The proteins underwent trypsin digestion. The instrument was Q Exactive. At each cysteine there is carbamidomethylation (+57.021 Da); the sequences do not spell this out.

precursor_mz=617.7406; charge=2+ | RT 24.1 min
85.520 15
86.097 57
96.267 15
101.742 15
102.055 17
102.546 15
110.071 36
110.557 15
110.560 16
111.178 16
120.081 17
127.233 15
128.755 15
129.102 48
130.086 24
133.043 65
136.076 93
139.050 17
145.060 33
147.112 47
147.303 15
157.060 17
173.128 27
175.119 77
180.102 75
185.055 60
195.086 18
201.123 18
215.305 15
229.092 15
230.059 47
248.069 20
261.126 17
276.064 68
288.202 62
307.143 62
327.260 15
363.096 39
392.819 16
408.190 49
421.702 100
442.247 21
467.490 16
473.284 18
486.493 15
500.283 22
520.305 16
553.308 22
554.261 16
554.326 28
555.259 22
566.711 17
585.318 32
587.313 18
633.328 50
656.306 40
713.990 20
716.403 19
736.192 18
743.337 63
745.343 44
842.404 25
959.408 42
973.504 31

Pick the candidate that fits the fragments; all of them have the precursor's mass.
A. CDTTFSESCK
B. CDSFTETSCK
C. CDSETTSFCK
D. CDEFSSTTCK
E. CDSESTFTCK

(E)
Matched fragment ions of the b and y series: 4 for A, 5 for B, 6 for C, 5 for D and 9 for E.

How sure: confident
Identified fragments:
102.055: immonium E
120.081: immonium F
129.102: y1-H2O
130.086: y1-NH3
133.043: a1
147.112: y1
248.069: a2
276.064: b2
307.143: y2
363.096: b3
408.190: y3
555.259: y4
656.306: y5
743.337: y6
959.408: y8